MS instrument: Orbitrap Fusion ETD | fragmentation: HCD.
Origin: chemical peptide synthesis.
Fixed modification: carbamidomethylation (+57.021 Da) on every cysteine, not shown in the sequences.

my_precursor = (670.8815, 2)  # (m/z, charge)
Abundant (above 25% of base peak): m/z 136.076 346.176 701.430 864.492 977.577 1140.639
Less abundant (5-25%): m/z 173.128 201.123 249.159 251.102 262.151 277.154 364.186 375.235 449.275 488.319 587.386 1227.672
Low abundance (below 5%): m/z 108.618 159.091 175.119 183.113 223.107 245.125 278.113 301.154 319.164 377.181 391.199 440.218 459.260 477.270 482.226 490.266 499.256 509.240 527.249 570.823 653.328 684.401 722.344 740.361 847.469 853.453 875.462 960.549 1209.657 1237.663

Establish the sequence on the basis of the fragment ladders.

The 2+ precursor at m/z 670.8815 corresponds to a neutral mass of 1339.748 Da.

The y series goes from the C-terminus, and its starting value is water plus a proton (19.018):
y1 175.119: +156.101 = R
y2 262.151: +87.032 = S
y3 375.235: +113.084 = L/I
y4 488.319: +113.084 = L/I
y5 587.386: +99.067 = V
y6 701.430: +114.044 = N
y7 864.492: +163.062 = Y
y8 977.577: +113.085 = L/I
y9 1140.639: +163.062 = Y
y10 1227.672: +87.033 = S
Taking the last y ion from MH+ leaves 113.08 = L/I

b series, N-terminal residue first, counted from a proton (1.007):
b2 201.123: +200.116 = a gap that fits L/I + S, or T + V (order open)
b3 364.186: +163.063 = Y
b4 477.270: +113.084 = L/I

The assignment is ISYLYNVLLSR, and calculation gives its mass as 1339.750 Da. The steps do not tell L from I, so the letters chosen there are not shown by the ladders.

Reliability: 0.99
Labelled peaks: y(7) 864.492 | immonium Y 136.076 | y(6) 701.430 | y(8) 977.577 | b(3)-H2O 346.176 | y(9) 1140.639 | y(10) 1227.672 | b(3) 364.186 | y(4) 488.319 | internal YL-CO 249.159 | b(2) 201.123 | y(5) 587.386 | y(3) 375.235 | a(2) 173.128 | y(2) 262.151 | internal YL 277.154 | internal SY 251.102 | a(4) 449.275 | internal SY-CO 223.107 | y(1) 175.119 | b(4) 477.270 | y(7)-NH3 847.469 | internal LYNV 490.266 | internal YNV 377.181 | internal SYLY 527.249 | b(2)-H2O 183.113 | y(10)-H2O 1209.657 | internal YN 278.113 | y(6)-NH3 684.401 | internal LYN 391.199 | internal YLY 440.218 | b(4)-H2O 459.260 | y(8)-NH3 960.549 | y(9)++ 570.823 | y(2)-NH3 245.125